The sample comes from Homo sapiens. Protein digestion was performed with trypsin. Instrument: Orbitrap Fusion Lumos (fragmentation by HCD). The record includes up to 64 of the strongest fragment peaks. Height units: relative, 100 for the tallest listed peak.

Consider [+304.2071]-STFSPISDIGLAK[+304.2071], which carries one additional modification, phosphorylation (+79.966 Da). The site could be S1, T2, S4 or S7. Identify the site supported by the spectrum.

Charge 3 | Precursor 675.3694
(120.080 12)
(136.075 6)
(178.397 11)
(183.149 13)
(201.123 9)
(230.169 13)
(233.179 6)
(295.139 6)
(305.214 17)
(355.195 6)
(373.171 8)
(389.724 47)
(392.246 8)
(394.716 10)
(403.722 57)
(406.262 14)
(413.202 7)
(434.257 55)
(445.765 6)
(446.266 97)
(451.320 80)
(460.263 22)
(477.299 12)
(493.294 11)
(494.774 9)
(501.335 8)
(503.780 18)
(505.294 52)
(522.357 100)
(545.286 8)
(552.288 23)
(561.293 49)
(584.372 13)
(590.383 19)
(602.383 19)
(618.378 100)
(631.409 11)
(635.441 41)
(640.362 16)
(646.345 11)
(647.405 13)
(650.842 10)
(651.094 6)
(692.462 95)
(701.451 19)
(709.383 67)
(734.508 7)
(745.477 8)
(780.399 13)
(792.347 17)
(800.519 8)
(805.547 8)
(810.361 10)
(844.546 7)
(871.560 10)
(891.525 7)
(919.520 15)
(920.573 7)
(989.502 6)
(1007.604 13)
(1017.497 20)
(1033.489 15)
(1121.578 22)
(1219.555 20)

Site = S4; peptide = [+304.2071]-STFS[+79.9663]PISDIGLAK[+304.2071]. b2 at 493.294 and b3 at 640.362: consistent with S4, not with T2. Placement on S4 fits b1 at 392.246, b2 at 493.294 and b3 at 640.362; placement on S1 does not. Judged by y7 at 1007.604 and b6 at 1017.497, the fit is to S4 and not to S7.

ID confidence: 0.99
Fragment ions:
y2: 522.357
y4: 692.462
y1: 451.320
b4-98: 709.383
y3: 635.441
b8-98: 1121.578
b6: 1017.497
b8: 1219.555
whole tag: 305.214
b3: 640.362
b6-98: 919.520
y7: 1007.604
immonium F: 120.080
b2: 493.294
b1: 392.246
internal SDIG: 373.171
y5: 805.547
y6: 920.573
internal PISD: 413.202
a6: 989.502